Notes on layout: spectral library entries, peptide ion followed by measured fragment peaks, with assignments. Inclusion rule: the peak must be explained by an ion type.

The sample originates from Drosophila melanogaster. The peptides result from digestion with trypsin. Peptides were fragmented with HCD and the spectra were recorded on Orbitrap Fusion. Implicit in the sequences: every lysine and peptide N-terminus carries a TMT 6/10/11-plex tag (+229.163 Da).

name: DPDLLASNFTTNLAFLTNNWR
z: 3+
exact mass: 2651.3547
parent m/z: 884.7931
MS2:
120.0808  272 imm(F)
158.0924  31 y1-NH3
159.0916  30 imm(W)
175.1189  154 y1
200.1391  32 internal NL-CO
202.0821  70 internal SN
216.0976  98 internal TN
228.1341  50 internal NL
230.1699  154 cleaved tag
234.1235  43 internal NF-CO
249.1231  40 internal FT
262.1183  49 internal NF
329.1814  66 internal TNL
344.1712  52 y2-NH3
345.1965  266 b1
361.1978  79 y2
458.2152  47 y3-NH3
475.2411  72 y3
557.2761  589 b3
572.2565  46 y4-NH3
589.2833  152 y4
642.3648  54 a4
670.3602  1000 b4
690.3309  367 y5
755.4493  88 a5
783.4442  665 b5
803.4151  290 y6
826.4865  40 a6
854.4813  476 b6
913.5180  30 a7
923.5031  156 b7-H2O
933.4559  29 y7-NH3
941.5135  195 b7
950.4833  473 y7
1004.4984  40 y8-NH3
1021.5200  604 y8
1027.5658  31 a8
1037.5453  71 b8-H2O
1055.5555  308 b8
1134.6040  127 y9
1174.6290  41 a9
1202.6243  100 b9
1248.6460  92 y10
1249.6497  119 y10 iso1
1349.6931  90 y11
1350.6979  101 y11 iso1
1450.7417  58 y12
Confidence: very high, 99%

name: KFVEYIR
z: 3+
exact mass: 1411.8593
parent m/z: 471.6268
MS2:
120.0809  66 imm(F)
136.0758  206 imm(Y)
158.0925  103 y1-NH3
175.1191  598 y1
230.1703  402 cleaved tag
271.1765  81 y2-NH3
288.2030  37 y2
294.2177  117 b1++
367.7519  170 b2++
376.1867  31 internal FVE
417.2861  236 b3++
434.2401  44 y3-NH3
451.2666  208 y3
481.8074  1000 b4++
563.3395  382 b5++
580.3094  133 y4
587.4289  28 b1
679.3781  99 y5
826.4470  191 y6
962.6087  76 b4
Confidence: very high, 99%

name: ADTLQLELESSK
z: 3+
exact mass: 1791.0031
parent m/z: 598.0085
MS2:
197.1286  84 internal TL-H2O
214.1551  13 internal LQ-CO
215.1391  110 internal TL
225.1235  42 internal LE-H2O
230.1702  165 cleaved tag
232.1575  15 y2++
242.1499  25 internal LQ
243.1339  160 internal LE
301.2073  23 b1
353.1819  15 internal QLE-H2O
371.1922  18 internal QLE
376.2757  296 y1
416.2343  122 b2
445.2972  17 y2-H2O
463.3079  317 y2
489.2873  25 a3
499.2715  55 b3-H2O
517.2820  452 b3
532.3293  36 y3-H2O
550.3400  656 y3
602.3714  82 a4
612.3559  31 b4-H2O
630.3663  519 b4
661.3723  107 y4-H2O
679.3828  441 y4
730.4304  102 a5
758.4250  1000 b5
774.4564  21 y5-H2O
792.4672  237 y5
843.5147  26 a6
854.4831  15 b6-NH3
871.5095  189 b6
903.4995  37 y6-H2O
921.5101  72 y6
972.5576  33 a7
983.5253  22 b7-NH3
1000.5520  292 b7
1034.5938  29 y7
Confidence: very high, 99%

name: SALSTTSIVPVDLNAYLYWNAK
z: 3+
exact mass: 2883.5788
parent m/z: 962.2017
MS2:
136.0757  140 imm(Y)
159.0917  62 imm(W)
169.1334  202 internal VP-CO
197.1284  119 internal VP
201.1232  86 internal LS
229.1181  59 internal DL
230.1700  775 cleaved tag
299.1713  57 internal LNA
312.1549  573 internal PVD
317.2017  82 b1
343.1608  79 internal DLN
349.1496  63 internal NAY
376.2751  771 y1
388.2388  144 b2
397.2437  65 internal SIVP
414.1978  111 internal DLNA
425.2386  158 internal PVDL
447.3123  485 y2
473.3278  71 a3
501.3230  294 b3
539.2819  185 internal PVDLN
544.3292  57 y3-NH3
561.3551  634 y3
570.3441  90 b4-H2O
588.3547  232 b4
610.3188  377 internal PVDLNA
671.3920  102 b5-H2O
689.4023  206 b5
730.4051  64 y4-NH3
747.4342  619 y4
772.4389  147 b6-H2O
790.4501  256 b6
849.4879  63 a7
859.4718  699 b7-H2O
877.4824  738 b7
910.4977  614 y5
972.5546  432 b8-H2O
990.5660  529 b8
1023.5816  258 y6
1089.6338  1000 b9
1186.6422  161 y7
Confidence: very high, 99%

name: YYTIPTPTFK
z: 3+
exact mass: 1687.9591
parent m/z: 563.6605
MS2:
120.0809  48 imm(F)
136.0757  24 imm(Y)
171.1129  250 internal PT-CO
181.0972  114 internal PT-H2O
199.1078  164 internal PT
230.1701  378 cleaved tag
361.2257  187 y4++
365.2382  61 a1
376.2755  431 y1
393.2333  205 b1
523.3439  644 y2
528.3015  53 a2
556.2966  339 b2
606.3807  51 y3-H2O
624.3916  528 y3
629.3494  122 a3
639.3338  320 b3-H2O
657.3444  1000 b3
703.4340  54 y4-H2O
721.4445  567 y4
742.4335  164 a4
752.4177  188 b4-H2O
770.4283  519 b4
822.4924  44 y5
919.5462  47 y6
940.5360  20 a6
950.5178  20 b6-H2O
968.5275  47 b6
Confidence: very high, 99%